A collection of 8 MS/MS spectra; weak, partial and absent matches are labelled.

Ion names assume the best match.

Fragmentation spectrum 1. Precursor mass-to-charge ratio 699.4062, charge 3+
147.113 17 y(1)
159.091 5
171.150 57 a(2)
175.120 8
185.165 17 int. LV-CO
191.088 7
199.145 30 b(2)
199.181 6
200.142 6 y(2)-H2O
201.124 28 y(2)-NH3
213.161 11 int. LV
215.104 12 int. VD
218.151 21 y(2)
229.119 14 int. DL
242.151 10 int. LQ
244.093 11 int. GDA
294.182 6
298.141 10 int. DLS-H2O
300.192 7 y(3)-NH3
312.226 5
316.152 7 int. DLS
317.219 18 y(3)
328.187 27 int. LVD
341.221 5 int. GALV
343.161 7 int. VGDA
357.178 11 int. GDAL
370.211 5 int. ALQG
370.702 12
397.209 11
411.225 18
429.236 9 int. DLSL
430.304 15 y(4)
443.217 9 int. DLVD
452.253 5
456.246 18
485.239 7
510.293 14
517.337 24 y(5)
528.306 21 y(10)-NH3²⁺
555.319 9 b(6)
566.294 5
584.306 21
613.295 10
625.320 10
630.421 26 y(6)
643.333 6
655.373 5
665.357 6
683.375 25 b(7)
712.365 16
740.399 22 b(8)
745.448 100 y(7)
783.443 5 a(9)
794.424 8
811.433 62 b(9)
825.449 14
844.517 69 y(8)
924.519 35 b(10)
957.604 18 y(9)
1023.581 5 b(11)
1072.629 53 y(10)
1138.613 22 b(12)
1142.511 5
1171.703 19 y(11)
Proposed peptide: VVGDALQGALVDLVDLSLVAK picked at isotope +1, probability 0.90
PTMs: none | Order not fixed by the main ion series: G3-L6

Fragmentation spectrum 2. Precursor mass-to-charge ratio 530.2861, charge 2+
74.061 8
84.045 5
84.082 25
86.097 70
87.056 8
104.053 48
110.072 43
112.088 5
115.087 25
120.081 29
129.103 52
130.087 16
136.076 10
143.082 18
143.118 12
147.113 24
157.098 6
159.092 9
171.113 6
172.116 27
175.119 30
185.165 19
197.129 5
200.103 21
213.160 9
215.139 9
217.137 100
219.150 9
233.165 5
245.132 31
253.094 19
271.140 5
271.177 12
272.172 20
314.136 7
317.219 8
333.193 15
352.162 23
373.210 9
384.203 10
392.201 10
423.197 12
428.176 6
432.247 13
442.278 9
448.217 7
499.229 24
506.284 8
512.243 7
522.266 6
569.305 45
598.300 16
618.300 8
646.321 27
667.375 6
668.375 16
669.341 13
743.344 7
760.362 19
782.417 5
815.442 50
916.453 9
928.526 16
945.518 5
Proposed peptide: unknown

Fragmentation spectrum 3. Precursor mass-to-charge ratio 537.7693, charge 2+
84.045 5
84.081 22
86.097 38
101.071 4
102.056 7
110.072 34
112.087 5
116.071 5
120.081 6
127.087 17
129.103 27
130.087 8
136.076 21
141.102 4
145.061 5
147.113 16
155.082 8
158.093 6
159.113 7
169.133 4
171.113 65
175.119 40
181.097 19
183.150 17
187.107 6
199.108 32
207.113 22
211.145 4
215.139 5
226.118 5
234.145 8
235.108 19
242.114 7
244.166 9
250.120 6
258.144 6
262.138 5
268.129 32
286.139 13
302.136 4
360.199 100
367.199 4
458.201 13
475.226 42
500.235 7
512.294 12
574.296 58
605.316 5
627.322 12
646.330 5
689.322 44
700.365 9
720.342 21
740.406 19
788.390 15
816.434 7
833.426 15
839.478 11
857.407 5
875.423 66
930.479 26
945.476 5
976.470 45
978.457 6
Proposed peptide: unassigned

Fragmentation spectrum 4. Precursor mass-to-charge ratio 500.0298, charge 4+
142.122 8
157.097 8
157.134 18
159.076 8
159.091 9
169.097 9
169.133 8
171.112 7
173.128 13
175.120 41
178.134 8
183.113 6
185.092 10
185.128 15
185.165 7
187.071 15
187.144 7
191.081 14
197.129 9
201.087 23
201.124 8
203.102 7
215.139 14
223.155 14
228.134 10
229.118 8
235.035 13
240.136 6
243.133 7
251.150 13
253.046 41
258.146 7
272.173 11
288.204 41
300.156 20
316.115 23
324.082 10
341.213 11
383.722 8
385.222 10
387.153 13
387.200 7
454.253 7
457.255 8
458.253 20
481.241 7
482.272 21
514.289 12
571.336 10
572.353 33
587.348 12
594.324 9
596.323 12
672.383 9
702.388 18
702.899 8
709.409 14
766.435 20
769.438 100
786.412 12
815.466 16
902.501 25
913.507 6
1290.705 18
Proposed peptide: unassigned

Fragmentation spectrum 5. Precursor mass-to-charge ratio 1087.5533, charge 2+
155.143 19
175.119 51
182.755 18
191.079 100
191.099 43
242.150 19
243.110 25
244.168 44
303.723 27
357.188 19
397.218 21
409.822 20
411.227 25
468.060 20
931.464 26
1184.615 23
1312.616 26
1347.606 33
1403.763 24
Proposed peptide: no peptide assigned

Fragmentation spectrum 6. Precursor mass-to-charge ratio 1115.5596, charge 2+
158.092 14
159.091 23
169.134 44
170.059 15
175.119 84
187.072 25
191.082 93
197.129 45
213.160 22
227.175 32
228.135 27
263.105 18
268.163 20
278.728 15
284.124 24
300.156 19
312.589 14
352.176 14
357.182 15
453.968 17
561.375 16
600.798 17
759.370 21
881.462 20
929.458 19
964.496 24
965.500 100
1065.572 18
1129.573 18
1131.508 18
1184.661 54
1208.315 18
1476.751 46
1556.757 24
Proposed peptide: no reliable match

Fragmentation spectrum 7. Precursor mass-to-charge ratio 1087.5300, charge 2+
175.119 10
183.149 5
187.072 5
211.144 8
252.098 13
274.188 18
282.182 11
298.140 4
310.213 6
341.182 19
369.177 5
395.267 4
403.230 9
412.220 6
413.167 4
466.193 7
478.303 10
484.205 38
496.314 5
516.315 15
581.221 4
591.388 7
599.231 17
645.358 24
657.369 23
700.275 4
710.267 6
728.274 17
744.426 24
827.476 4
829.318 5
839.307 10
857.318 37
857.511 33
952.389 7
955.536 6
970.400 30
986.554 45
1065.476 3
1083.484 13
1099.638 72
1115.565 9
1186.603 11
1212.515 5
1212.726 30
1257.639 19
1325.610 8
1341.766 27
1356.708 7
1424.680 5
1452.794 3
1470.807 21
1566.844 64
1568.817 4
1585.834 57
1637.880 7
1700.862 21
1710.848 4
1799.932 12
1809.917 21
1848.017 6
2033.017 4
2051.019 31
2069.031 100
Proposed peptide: unassigned

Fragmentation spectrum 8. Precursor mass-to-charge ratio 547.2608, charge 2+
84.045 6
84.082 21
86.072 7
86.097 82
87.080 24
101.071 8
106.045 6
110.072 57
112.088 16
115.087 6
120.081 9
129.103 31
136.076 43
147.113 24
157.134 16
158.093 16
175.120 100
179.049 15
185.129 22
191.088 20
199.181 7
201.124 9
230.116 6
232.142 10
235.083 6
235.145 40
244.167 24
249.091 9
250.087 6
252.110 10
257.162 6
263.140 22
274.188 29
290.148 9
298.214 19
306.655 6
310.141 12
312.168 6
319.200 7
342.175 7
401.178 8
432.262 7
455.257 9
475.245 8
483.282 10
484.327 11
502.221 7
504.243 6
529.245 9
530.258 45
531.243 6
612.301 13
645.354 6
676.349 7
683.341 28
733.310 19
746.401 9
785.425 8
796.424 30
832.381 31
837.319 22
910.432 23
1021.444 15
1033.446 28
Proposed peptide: not identified

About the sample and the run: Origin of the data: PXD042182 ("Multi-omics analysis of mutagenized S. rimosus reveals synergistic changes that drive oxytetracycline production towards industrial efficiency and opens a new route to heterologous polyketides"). Organism: Streptomyces rimosus subsp. rimosus. Digestion enzyme: trypsin. Acquisition instrument: Q Exactive HF. Charge deconvolution was applied to those fragments whose charge was readable.